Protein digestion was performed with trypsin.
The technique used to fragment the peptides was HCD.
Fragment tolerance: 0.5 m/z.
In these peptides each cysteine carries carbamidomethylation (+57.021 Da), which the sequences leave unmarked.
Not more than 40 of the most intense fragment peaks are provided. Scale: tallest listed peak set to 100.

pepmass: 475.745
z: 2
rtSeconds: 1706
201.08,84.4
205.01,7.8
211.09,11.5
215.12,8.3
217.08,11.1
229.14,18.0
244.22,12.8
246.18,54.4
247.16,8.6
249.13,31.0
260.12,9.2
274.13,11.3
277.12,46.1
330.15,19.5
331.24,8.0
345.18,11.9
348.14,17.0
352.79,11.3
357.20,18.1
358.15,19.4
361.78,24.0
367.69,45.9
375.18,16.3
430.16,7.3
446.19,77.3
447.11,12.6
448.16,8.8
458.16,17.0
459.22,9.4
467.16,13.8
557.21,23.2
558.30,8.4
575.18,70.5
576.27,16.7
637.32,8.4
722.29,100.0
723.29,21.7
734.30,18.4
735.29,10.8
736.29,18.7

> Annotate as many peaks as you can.
mz,ion
246.18,y2+
375.18,y3+
446.19,y4+
575.18,y5+
722.29,y6+
361.78,y6++
357.20,y3-H2O+
557.21,y5-H2O+
211.09,b2-H2O+
201.08,a2+
348.14,a3+
229.14,b2+ or y2-NH3+
358.15,b3-H2O+ or y3-NH3+
447.11,y4+ iso1
558.30,y5-H2O+ iso1
723.29,y6+ iso1

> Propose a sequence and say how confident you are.
EVFEAEVK
How sure: 99%
Competing matches: n/a

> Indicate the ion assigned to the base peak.
m/z 722.29 is labelled y6+, which refers to the last 6 residues (FEAEVK), charge 1+.